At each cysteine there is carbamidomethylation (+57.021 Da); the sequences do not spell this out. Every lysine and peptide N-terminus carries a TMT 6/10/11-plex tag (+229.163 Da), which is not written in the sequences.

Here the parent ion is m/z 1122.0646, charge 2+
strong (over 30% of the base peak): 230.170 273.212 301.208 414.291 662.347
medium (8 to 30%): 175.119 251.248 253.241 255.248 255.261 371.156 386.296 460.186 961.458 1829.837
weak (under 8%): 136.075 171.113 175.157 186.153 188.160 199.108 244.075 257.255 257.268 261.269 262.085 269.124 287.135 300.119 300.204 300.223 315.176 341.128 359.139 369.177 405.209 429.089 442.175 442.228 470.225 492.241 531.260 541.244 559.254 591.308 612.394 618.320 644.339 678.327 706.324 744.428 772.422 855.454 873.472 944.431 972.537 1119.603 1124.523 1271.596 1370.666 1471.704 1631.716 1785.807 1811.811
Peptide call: AIPTCTVFYPSDAVSTER, probability 99%
Modified residues: only the fixed ones | Elemental formula: C96[13C]4H156N23[15N]O32S | Theoretical neutral mass: 2242.1143 Da | Error: +0.2 ppm | Cleavages seen: 13 of 17 | Stretches of unproven order: P3-T4, P10-D12, T16-E17
Fragment matches: 175.119 is y1, 405.209 is y3, 492.241 is y4, 591.308 is y5, 662.347 is y6, 961.458 is y9, 1124.523 is y10, 1271.596 is y11, 1370.666 is y12, 1471.704 is y13, 1829.837 is y16, 301.208 is b1, 414.291 is b2, 612.394 is b4, 772.422 is b5, 873.472 is b6, 972.537 is b7, 1119.603 is b8, 287.135 is y2-NH3, 644.339 is y6-H2O, 944.431 is y9-NH3, 1811.811 is y16-H2O, 855.454 is b6-H2O, 273.212 is a1, 386.296 is a2, 744.428 is a5, 171.113 is AV internal, 199.108 is PT internal, 244.075 is TC-H2O internal, 262.085 is TC internal, 300.119 is PSD internal, 341.128 is PTC-H2O internal, 359.139 is PTC internal, 371.156 is PSDA internal, 460.186 is PTCT internal, 470.225 is PSDAV internal, 559.254 is PTCTV internal, 706.324 is PTCTVF internal, 136.075 is immonium Y, 230.170 is tag ion

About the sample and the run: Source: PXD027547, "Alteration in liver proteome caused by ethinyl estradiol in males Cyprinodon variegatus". Species sampled: Cyprinodon variegatus. Experimental condition: run type: fraction series; material: liver; sex: male; TMT mix: 5 ethinyl estradiol 100 ng/L pools and 5 solvent control (DMSO) pools; time: 7 days exposure. Cleaved with trypsin. Tandem mass spectra were obtained on LTQ Orbitrap Elite.